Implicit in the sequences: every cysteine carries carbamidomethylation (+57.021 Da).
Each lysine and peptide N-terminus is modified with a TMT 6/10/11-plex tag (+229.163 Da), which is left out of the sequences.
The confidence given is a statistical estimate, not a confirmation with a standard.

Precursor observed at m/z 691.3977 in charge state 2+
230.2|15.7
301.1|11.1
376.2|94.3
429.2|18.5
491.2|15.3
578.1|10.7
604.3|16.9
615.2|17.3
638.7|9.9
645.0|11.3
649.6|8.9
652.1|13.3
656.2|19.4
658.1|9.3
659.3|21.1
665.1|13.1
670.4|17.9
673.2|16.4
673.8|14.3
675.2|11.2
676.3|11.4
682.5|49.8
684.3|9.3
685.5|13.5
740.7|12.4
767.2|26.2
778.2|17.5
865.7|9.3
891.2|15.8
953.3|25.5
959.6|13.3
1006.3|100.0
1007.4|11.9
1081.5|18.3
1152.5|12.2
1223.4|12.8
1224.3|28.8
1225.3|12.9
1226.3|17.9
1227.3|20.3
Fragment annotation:
m/z 376.2: y1 +K
m/z 491.2: y2 +D
m/z 604.3: y3 +L
m/z 767.2: y4 +Y
m/z 953.3: y5 +W
m/z 1081.5: y6 +Q
m/z 301.1: b1 +A
m/z 429.2: b2 +Q
m/z 615.2: b3 +W
m/z 778.2: b4 +Y
m/z 891.2: b5 +L
m/z 1006.3: b6 +D
m/z 682.5: p-H2O++
m/z 1007.4: b6 M+1
Possible sequences:
1. AQWYLDK - 0.99
Elemental formula: C60[13C]8H102N12[15N]2O16
Precursor error: +0.1 ppm
Explained intensity: 54%
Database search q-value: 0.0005
From protein: Exonuclease 3'-5' domain-containing protein 2 (Exd2, Q8VEG4)
Protein's organism: Mus musculus
Order not shown by the fragments: none

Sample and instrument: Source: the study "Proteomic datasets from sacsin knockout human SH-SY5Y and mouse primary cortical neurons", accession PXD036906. Organism: Mus musculus. Digestion enzyme: trypsin. Method used for fragmentation: CID. The fragment scans are low resolution (about ±0.5 m/z).